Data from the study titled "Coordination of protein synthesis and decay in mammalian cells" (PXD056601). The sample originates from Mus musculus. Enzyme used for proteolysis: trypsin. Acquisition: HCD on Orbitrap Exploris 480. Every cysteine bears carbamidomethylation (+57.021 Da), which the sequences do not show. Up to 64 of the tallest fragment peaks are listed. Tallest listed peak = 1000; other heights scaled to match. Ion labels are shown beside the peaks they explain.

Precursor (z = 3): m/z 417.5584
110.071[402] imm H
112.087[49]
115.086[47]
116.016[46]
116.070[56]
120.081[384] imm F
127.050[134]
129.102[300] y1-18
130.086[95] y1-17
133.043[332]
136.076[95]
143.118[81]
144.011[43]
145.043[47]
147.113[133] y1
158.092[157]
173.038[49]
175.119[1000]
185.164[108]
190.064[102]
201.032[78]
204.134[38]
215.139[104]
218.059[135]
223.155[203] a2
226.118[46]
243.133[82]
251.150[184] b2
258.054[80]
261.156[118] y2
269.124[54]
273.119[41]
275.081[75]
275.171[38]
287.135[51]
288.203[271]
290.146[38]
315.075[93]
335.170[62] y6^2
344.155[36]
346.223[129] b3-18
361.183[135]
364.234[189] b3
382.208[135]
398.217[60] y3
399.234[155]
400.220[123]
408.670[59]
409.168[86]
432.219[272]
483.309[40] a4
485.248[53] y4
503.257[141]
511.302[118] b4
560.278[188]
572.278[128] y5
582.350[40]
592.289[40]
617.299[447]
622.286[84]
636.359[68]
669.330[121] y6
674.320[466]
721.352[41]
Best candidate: HIIFAPSSHNK
Estimated probability: 99%
PTMs: none
Elemental formula: C57H87N17O15
Monoisotopic mass: 1249.6568 Da
Precursor error: -2.7 ppm
Share of listed intensity explained: 31%
Protein match: N-acetylated-alpha-linked acidic dipeptidase 2 (Naalad2, Q9CZR2)
Residues: 679-689
Organism: Mus musculus
Observed mass: 1249.653 Da
Residues the ladder does not order: H1-I2